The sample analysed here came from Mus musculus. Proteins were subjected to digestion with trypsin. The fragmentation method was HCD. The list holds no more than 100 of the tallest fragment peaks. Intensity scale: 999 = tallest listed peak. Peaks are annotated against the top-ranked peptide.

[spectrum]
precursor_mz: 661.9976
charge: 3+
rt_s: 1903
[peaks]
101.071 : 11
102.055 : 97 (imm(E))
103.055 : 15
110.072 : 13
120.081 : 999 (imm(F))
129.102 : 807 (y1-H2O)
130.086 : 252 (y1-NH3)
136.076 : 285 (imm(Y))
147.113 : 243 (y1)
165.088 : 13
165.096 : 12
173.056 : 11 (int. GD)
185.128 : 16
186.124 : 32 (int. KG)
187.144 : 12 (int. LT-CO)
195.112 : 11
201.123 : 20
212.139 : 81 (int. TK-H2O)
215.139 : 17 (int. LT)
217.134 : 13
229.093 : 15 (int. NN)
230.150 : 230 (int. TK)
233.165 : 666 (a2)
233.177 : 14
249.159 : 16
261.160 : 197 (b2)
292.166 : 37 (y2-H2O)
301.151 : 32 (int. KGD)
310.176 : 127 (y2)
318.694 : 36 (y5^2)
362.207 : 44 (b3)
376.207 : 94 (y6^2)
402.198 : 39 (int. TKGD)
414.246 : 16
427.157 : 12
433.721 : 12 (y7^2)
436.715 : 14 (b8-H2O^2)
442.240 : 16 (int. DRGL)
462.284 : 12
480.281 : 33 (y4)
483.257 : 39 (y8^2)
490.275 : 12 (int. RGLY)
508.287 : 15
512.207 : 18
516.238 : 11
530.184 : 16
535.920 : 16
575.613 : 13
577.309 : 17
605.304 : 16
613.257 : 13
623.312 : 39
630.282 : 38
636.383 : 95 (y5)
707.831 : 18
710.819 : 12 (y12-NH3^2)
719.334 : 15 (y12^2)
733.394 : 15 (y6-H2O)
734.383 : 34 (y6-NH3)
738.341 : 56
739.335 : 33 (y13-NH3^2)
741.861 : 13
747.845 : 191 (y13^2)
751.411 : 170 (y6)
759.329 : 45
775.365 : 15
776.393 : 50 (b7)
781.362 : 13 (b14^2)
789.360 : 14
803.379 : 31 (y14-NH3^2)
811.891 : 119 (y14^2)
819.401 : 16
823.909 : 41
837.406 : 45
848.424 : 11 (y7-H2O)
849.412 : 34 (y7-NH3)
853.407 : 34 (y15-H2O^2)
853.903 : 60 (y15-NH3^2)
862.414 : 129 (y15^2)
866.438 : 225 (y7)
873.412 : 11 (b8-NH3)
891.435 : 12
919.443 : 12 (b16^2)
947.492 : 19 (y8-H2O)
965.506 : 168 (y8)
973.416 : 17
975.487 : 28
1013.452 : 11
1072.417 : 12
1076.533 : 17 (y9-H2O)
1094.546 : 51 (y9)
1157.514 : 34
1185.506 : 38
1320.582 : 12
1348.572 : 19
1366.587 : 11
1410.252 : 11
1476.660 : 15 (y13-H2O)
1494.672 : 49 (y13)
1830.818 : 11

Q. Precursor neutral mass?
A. M = (m/z − 1.00728) × 3 = 1982.971 Da.

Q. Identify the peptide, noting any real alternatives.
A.
1. FLTKGDNNEVDDRGLYK, firm

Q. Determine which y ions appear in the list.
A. y1, y2, y4, y5, y6, y7, y8, y9, y12, y13, y14 and y15.

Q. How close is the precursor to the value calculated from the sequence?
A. The m/z should be 661.9972 in theory, so the error is +0.6 ppm.